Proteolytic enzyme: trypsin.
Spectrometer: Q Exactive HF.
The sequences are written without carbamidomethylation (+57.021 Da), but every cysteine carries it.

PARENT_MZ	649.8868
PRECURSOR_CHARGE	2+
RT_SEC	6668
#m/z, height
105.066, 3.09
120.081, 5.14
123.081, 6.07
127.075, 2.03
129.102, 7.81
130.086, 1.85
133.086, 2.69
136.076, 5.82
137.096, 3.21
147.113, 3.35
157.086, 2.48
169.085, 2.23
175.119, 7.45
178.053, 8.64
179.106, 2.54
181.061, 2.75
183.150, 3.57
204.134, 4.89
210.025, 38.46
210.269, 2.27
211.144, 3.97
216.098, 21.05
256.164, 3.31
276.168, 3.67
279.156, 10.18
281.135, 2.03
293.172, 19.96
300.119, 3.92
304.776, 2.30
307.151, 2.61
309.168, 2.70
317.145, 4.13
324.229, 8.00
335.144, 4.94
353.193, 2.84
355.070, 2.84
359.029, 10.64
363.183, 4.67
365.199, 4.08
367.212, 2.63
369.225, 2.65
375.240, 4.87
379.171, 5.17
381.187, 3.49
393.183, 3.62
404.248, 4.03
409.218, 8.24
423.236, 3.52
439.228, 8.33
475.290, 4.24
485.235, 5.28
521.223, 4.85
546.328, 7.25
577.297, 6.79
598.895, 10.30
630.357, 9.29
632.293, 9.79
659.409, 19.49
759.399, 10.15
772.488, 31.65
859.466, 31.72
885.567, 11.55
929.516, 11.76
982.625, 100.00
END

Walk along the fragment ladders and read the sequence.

Precursor: m/z 649.8868; charge: 2+; neutral mass: 1297.759 Da.

For the y series, read from the C-terminus and start from water plus a proton (19.018):
y1 147.113: +128.095 = K
y2 204.134: +57.021 = G
y4 404.248: +200.114 = possibly L/I + S, or T + V
y5 475.290: +71.042 = A
y6 546.328: +71.038 = A
y7 659.409: +113.081 = L/I
y8 772.488: +113.079 = L/I
y9 885.567: +113.079 = L/I
y10 982.625: +97.058 = P
Last y ion to MH+: 316.14 = possibly C(+57.02) + R

b series from the N-terminal end, starting value H+ (1.007):
b2 216.098: +215.091 = possibly N + T, or Q + S
b3 317.145: +101.047 = T

Reading, N- to C-terminus: {215.091}TPLLLAA{200.114}GK (unresolved stretches are given as masses). Any L could be I.

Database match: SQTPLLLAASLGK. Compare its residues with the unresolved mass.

215.091 = SQ (calculated 215.091)
200.114 = SL (calculated 200.116)
Whole peptide: calculated 1297.761 Da, measured 1297.759.

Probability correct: 0.99
What each peak is: y1-H2O = 129.102 | y1-NH3 = 130.086 | y1 = 147.113 | y2 = 204.134 | b2 = 216.098 | internal LAA = 256.164 | b3-NH3 = 300.119 | b3 = 317.145 | internal PLL = 324.229 | y4 = 404.248 | y5 = 475.290 | y6 = 546.328 | y7 = 659.409 | y8 = 772.488 | y9 = 885.567 | y10 = 982.625